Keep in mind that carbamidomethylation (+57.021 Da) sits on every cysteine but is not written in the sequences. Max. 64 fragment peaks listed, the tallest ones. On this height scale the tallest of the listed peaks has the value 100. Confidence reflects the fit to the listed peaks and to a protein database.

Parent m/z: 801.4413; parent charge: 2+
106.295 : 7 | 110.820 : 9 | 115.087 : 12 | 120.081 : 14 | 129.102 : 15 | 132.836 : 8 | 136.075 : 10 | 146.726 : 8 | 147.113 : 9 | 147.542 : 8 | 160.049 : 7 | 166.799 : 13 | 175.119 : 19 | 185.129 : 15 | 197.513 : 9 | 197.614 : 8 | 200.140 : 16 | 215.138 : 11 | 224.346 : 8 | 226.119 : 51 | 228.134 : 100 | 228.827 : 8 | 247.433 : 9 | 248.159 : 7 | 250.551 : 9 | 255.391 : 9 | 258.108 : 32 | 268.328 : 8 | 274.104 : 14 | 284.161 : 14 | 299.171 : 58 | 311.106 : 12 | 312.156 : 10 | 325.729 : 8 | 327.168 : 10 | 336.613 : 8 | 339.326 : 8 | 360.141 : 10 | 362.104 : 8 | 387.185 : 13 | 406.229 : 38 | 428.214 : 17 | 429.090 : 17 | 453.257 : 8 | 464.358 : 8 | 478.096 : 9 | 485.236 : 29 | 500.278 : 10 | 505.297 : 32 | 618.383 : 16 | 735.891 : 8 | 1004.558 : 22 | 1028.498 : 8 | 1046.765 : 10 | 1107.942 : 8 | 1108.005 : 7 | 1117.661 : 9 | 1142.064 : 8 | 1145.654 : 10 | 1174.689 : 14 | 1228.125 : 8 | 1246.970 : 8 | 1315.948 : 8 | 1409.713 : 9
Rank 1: [+43.0058]-AIAEGLGSELLVGTTK (secure)
Mods: carbamylation on the N-terminus | Molecular formula: C69H120N18O25 | Matched intensity: 45% | Protein: Echinoderm microtubule-associated protein-like 3 (EML3, Q32P44) | Measured neutral mass: 1600.868 Da | Residues the ladder does not order: A1-I2, G7-L10, G13-T14
What each peak is: y1-H2O = 129.102, y1 = 147.113, a2 = 200.140, b2 = 228.134, y2 = 248.159, internal AEG = 258.108, internal GSE = 274.104, b3 = 299.171, internal LGSE = 387.185, y4 = 406.229, b4 = 428.214, b5 = 485.236, y5 = 505.297, y6 = 618.383, y10 = 1004.558

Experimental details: Organism of origin: Homo sapiens. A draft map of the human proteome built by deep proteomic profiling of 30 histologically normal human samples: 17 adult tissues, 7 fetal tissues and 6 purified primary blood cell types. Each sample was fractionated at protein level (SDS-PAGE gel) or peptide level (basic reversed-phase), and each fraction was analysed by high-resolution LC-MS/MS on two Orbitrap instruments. Sample conditions: clinical group: histologically normal; time: adult; material: CD4+ T cells; extract: basic reversed-phase peptide fractionation; method: basic reversed-phase fractionation, LTQ Orbitrap Velos; fraction: 22. Proteolysis was carried out with trypsin. MS2 fragmentation method: HCD.